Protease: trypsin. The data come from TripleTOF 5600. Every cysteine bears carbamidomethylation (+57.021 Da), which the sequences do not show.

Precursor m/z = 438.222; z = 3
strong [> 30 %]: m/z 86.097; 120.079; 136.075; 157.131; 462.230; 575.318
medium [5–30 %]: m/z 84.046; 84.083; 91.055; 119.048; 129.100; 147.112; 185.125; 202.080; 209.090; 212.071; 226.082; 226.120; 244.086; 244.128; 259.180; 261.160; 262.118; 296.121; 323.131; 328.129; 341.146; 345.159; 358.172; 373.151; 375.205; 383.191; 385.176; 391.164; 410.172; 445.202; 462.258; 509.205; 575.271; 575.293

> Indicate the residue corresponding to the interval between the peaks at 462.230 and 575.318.
The spacing comes out at 113.088. That corresponds to leucine or isoleucine (L/I), residue mass 113.084.

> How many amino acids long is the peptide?
A total of 11 residues.

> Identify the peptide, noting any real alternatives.
AIENFYISNNK (prob. 99%)

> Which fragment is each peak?
84.046 immonium E-H2O | 84.083 immonium K-NH3 | 86.097 immonium L/I | 120.079 immonium F | 136.075 immonium Y | 147.112 y1 | 157.131 a2 | 185.125 b2 | 244.128 y2-NH3 | 261.160 y2 | 262.118 int. NF | 358.172 y3-NH3 | 373.151 int. ENF-H2O | 375.205 y3 | 391.164 int. ENF | 445.202 y4-NH3 | 462.230 y4 | 575.293 b5 | 575.318 y5